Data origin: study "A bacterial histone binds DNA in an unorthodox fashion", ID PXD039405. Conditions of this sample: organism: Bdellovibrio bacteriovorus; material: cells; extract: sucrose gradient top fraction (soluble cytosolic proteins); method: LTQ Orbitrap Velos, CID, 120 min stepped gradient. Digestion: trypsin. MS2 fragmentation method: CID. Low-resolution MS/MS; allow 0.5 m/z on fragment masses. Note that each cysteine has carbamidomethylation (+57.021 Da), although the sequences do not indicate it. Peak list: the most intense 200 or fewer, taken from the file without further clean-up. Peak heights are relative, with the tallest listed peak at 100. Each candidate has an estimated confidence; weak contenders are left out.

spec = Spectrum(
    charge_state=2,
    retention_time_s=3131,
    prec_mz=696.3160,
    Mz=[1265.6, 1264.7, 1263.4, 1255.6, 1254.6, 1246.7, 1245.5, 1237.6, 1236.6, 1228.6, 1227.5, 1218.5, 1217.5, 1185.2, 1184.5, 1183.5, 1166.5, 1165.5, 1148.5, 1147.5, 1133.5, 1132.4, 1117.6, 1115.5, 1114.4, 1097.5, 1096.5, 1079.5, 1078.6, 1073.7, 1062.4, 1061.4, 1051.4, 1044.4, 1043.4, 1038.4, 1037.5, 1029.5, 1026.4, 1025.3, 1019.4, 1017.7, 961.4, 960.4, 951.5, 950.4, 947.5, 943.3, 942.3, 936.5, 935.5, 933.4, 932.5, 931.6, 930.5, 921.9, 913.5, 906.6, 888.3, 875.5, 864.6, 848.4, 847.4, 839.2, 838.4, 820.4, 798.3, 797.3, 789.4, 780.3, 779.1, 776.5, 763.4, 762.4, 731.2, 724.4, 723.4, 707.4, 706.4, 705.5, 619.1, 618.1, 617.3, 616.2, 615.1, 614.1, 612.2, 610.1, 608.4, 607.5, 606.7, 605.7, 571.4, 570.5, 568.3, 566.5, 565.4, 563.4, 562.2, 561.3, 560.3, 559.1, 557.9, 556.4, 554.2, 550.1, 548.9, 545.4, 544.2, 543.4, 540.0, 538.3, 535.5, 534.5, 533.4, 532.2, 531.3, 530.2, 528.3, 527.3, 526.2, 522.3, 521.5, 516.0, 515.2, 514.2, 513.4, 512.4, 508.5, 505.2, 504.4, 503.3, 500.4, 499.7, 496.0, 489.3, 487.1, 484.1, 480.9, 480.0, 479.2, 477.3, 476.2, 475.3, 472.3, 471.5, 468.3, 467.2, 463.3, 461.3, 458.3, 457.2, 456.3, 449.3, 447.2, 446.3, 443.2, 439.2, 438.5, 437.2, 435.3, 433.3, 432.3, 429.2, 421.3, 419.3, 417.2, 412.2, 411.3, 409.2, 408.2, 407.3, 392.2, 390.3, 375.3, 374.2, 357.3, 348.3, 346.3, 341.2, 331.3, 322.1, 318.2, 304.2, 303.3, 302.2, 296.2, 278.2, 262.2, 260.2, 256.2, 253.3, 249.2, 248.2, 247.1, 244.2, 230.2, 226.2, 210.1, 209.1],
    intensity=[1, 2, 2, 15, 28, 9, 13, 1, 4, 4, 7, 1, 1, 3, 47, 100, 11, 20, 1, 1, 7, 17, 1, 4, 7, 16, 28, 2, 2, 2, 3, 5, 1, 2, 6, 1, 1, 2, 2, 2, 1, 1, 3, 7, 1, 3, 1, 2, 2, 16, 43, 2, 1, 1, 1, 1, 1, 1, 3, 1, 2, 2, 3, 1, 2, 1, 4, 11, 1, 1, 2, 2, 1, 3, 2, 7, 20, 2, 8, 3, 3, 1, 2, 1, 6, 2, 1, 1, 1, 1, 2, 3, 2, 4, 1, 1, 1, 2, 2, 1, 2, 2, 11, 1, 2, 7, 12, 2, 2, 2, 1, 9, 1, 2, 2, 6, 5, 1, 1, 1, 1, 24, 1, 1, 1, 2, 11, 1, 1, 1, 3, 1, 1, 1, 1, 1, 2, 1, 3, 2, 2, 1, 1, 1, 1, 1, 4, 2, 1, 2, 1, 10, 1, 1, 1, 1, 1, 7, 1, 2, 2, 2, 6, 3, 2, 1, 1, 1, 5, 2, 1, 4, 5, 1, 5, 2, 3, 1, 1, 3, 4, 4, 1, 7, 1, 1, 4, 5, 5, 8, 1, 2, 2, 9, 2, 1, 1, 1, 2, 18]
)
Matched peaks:
mz,ion
260.2,y2 +LK
331.3,y3 +A
432.3,y4 +T
936.5,y8
1096.5,y9 +C
548.9,y9++
1183.5,y10 +S
1254.6,y11 +A
209.1,b2 +HA
296.2,b3 +S
797.3,b7
960.4,b8 +Y
1061.4,b9 +T
1132.4,b10 +A
1245.5,b11 +L
706.4,y6-H2O
1165.5,y10-H2O
1236.6,y11-H2O
278.2,b3-H2O
1043.4,b9-H2O
522.3,b9-H2O++
1114.4,b10-H2O
1227.5,b11-H2O
433.3,y4 M+1
707.4,y6-H2O M+1
798.3,b7 M+1
961.4,b8 M+1
1062.4,b9 M+1
1097.5,y9 M+1
1133.5,b10 M+1
1184.5,y10 M+1
1237.6,y11-H2O M+1
1246.7,b11 M+1
1255.6,y11 M+1
ID: HASCPDQ[Deamidated]YTALK
Reliability: fair, 65%
Precursor neutral mass: 1390.617 Da